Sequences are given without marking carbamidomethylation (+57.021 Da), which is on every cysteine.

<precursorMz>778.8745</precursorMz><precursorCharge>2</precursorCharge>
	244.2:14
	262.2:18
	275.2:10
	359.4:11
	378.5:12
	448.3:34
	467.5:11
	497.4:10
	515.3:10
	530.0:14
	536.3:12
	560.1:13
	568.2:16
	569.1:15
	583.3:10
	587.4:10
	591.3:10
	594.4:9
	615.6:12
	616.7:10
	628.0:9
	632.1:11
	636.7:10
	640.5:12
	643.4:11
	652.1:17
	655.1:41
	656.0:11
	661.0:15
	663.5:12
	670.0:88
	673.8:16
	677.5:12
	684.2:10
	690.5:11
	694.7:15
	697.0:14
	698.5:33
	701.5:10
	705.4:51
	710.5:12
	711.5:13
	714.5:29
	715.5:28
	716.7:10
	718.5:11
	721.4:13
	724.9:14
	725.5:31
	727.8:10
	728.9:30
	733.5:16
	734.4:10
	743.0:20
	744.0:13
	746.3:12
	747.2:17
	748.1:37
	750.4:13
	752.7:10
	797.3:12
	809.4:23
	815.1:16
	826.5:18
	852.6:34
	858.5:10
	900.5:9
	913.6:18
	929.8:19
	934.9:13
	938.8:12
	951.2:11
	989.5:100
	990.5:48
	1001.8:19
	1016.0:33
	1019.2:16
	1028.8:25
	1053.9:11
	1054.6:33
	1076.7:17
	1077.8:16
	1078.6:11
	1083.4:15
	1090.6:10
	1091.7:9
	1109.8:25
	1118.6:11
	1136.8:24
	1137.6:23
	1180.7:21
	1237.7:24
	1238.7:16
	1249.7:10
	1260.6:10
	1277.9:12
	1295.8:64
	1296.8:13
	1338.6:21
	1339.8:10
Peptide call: FATTFYQHLADS(fo)K
Confidence: strong
Modified residues: formylation on S12
Theoretical neutral mass: 1555.7307 Da
Precursor error: +2.4 ppm
Matched intensity: 33%
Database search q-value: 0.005
Source protein: Antithrombin-III (SERPINC1, P01008)
Residues: 90-102
Measured neutral mass: 1555.734 Da
Peak identities: y2 (262.2), y4 (448.3), y6 (698.5), y7 (826.5), y8 (989.5), y9 (1136.8), y10 (1237.7), y11 (1338.6), y11++ (670.0), y12++ (705.4), b9 (1109.8), b10 (1180.7), b11 (1295.8), y8 isotope (990.5), y10 isotope (1238.7), b11 isotope (1296.8), y11 isotope (1339.8)

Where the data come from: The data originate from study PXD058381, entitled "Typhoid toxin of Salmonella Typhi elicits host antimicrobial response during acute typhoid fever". The sample was taken from Homo sapiens. The sample: material: blood plasma, immunodepleted of 14 abundant proteins. Enzyme: trypsin. Setup: LTQ Orbitrap Elite, CID. Expect fragment mass errors of up to 0.5 m/z.